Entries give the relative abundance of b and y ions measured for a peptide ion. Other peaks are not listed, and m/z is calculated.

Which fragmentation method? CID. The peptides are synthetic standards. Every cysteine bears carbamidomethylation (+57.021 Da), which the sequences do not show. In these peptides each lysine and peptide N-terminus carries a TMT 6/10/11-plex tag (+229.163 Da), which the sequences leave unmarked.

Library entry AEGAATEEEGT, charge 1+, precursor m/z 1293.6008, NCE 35
430.250 14 b_2
487.271 16 b_3
558.308 37 b_4
629.346 29 b_5
730.393 40 b_6
859.436 59 b_7
988.478 77 b_8
993.401 2 y_10
1117.521 100 b_9
1174.542 57 b_10

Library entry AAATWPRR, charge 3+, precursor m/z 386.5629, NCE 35
166.114 1 y_2 2+
175.119 38 y_1
214.640 20 y_3 2+
301.207 4 b_1
307.680 17 y_4 2+
331.220 4 y_2
358.204 17 y_5 2+
372.244 100 b_2
393.722 4 y_6 2+
428.273 46 y_3
429.241 23 y_7 2+
443.282 32 b_3
492.285 42 b_7 2+
544.329 71 b_4
614.352 3 y_4
730.409 7 b_5

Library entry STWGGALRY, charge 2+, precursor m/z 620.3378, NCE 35
182.081 2 y_1
317.202 17 b_1
338.182 3 y_2
418.250 18 b_2
451.266 4 y_3
522.303 3 y_4
529.801 100 b_8 2+
579.325 8 y_5
604.329 18 b_3
636.346 25 y_6
661.351 13 b_4
718.372 27 b_5
789.409 83 b_6
822.426 30 y_7
902.493 45 b_7
923.473 37 y_8

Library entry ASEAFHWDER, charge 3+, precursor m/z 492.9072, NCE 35
175.119 6 y_1
304.162 45 y_2
371.667 13 y_5 2+
419.188 5 y_3
436.727 24 b_6 2+
445.201 2 y_6 2+
480.720 10 y_7 2+
517.282 6 b_3
529.766 3 b_7 2+
587.280 100 b_8 2+
588.319 29 b_4
605.268 19 y_4
651.801 15 b_9 2+
735.387 15 b_5
742.327 5 y_5

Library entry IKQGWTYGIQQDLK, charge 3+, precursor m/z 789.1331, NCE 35
343.254 4 b_1
350.760 2 b_2 2+
376.276 33 y_1
414.789 5 b_3 2+
430.756 2 y_5 2+
443.300 6 b_4 2+
487.298 2 y_6 2+
489.360 81 y_2
515.808 4 y_7 2+
536.339 23 b_5 2+
586.863 47 b_6 2+
597.340 3 y_8 2+
604.387 37 y_3
647.864 5 y_9 2+
668.395 51 b_7 2+
696.906 100 b_8 2+
700.512 6 b_2
732.445 46 y_4
740.904 5 y_10 2+
753.448 94 b_9 2+
769.414 4 y_11 2+
817.477 46 b_10 2+
828.571 2 b_3
860.504 36 y_5
881.506 37 b_11 2+
885.592 2 b_4
939.020 57 b_12 2+
973.588 9 y_6
995.562 22 b_13 2+
1012.073 15 y_13 2+
1030.609 27 y_7
1071.672 8 b_5
1172.719 10 b_6
1193.673 14 y_8
1294.720 6 y_9
1335.782 5 b_7
1392.804 6 b_8
1480.800 2 y_10
1505.888 11 b_9
1537.821 2 y_11
1633.947 1 b_10

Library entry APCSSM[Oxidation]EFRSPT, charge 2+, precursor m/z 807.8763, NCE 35
301.207 50 b_1
607.320 100 y_5
656.305 50 b_9 2+
657.776 25 y_11 2+
699.821 25 b_10 2+
732.355 25 b_5
1008.433 50 b_7
1314.545 100 y_11

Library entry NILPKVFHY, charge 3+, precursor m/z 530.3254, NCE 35
319.140 17 y_2
344.213 1 b_1
457.297 9 b_2
466.208 6 y_3
510.297 7 y_6 2+
512.850 30 b_5 2+
562.384 31 b_6 2+
565.277 3 y_4
566.839 2 y_7 2+
570.381 8 b_3
635.918 100 b_7 2+
704.447 12 b_8 2+
1019.588 2 y_6

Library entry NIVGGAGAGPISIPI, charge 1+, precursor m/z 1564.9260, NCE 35
457.297 4 b_2
556.366 11 b_3
613.387 6 b_4
670.409 11 b_5
741.446 24 b_6
798.467 19 b_7
869.504 42 b_8
926.526 31 b_9
1023.578 4 b_10
1108.636 14 y_13
1136.662 43 b_11
1223.695 67 b_12
1336.779 100 b_13
1433.831 2 b_14

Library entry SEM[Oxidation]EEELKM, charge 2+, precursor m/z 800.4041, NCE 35
317.202 7 b_1
446.245 27 b_2
507.316 18 y_2
577.785 2 y_7 2+
593.280 4 b_3
620.400 27 y_3
722.323 22 b_4
725.879 100 b_8 2+
749.443 21 y_4
851.365 11 b_5
878.485 20 y_5
980.408 16 b_6
1007.528 11 y_6
1093.492 11 b_7
1154.563 12 y_7
1283.606 4 y_8

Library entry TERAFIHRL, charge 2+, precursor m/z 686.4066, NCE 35
288.203 2 y_2
331.218 2 b_1
425.262 2 y_3
456.780 7 y_7 2+
460.260 12 b_2
521.301 3 y_8 2+
538.346 2 y_4
542.809 8 b_7 2+
616.362 5 b_3
620.859 100 b_8 2+
756.452 7 y_6
834.467 2 b_5
912.553 8 y_7
947.551 6 b_6
1041.595 2 y_8
1084.610 10 b_7

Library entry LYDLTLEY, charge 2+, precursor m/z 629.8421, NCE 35
182.081 3 y_1
311.124 24 y_2
424.208 7 y_3
525.255 14 y_4
734.429 17 b_4
835.476 52 b_5
948.560 100 b_6
1077.603 45 b_7

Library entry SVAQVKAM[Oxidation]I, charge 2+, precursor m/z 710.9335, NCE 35
536.350 50 b_6 2+
571.869 50 b_7 2+
615.366 50 b_4
645.386 100 b_8 2+

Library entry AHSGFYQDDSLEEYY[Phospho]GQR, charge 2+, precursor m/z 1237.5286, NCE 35
360.199 2 y_3
438.266 12 b_2
525.298 9 b_3
582.320 8 b_4
603.229 8 y_4
669.302 2 b_10 2+
670.264 2 y_10 2+
729.388 22 b_5
766.292 26 y_5
790.365 2 b_12 2+
791.807 2 y_12 2+
854.886 4 b_13 2+
873.338 2 y_13 2+
892.451 18 b_6
895.335 6 y_6
936.418 2 b_14 2+
946.872 3 y_14 2+
975.383 2 y_15 2+
1018.899 4 y_16 2+
1020.510 25 b_7
1024.377 5 y_7
1057.933 8 b_15 2+
1086.443 6 b_16 2+
1087.429 18 y_17 2+
1135.537 100 b_8
1137.461 20 y_8
1150.473 12 b_17 2+
1224.493 57 y_9
1250.564 85 b_9
1337.596 5 b_10
1339.520 65 y_10
1450.680 9 b_11
1454.547 11 y_11
1579.723 26 b_12
1708.765 13 b_13
1745.669 6 y_13
1871.828 7 b_14
1892.737 3 y_14
1949.759 9 y_15

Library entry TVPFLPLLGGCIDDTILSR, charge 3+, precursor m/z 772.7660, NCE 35
244.663 3 y_4 2+
262.151 35 y_2
331.218 7 b_1
375.235 43 y_3
410.214 2 y_7 2+
430.286 42 b_2
488.319 23 y_4
546.771 10 y_9 2+
575.282 13 y_10 2+
589.367 18 y_5
603.793 15 y_11 2+
660.335 43 y_12 2+
674.407 28 b_4
704.394 48 y_6
716.877 28 y_13 2+
765.403 17 y_14 2+
787.492 100 b_5
819.421 48 y_7
821.945 12 y_15 2+
884.544 10 b_6
895.479 5 y_16 2+
932.505 23 y_8
997.628 30 b_7
1092.535 13 y_9
1110.712 17 b_8
1149.557 30 y_10
1167.734 7 b_9
1206.578 50 y_11
1224.755 5 b_10
1319.662 3 y_12
1384.786 2 b_11
1497.870 3 b_12